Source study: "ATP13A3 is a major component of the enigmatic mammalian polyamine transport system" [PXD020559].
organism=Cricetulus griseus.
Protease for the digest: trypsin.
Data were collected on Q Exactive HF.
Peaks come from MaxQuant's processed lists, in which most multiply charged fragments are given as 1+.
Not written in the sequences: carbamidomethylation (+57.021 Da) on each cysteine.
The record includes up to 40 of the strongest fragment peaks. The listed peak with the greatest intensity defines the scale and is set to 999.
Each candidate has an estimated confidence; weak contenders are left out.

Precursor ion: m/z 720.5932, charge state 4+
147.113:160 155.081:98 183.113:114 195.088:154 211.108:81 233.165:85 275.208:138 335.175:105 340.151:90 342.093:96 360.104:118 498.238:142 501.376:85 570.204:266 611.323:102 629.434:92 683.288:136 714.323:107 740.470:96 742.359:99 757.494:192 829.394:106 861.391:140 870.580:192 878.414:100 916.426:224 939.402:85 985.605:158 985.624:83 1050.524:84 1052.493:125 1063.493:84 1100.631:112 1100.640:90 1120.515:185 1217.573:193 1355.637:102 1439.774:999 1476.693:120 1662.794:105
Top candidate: AIYNHDFKPSYGTPAPGFSSMLYGMK
P(correct): 0.90
Chemical formula: C133H191N31O37S2; Monoisotopic mass: 2878.3459 Da; Cleavages seen: 12 of 25; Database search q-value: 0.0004; Source protein: RNA helicase (Mov10, A0A8C2LZL3); Organism: Cricetulus griseus; Order not fixed by the main ion series: A1-D6, K8-A15, G24-M25
Ions assigned: 916.426 -> y8 | 1217.573 -> y11 | 1120.515 -> y10 | 147.113 -> y1 | 498.238 -> y4 | 861.391 -> b7 | 1476.693 -> b13-18 | 714.323 -> b6 | 829.394 -> y7 | 1662.794 -> b15 | 335.175 -> y3 | 611.323 -> y5 | 742.359 -> y6 | 1063.493 -> y9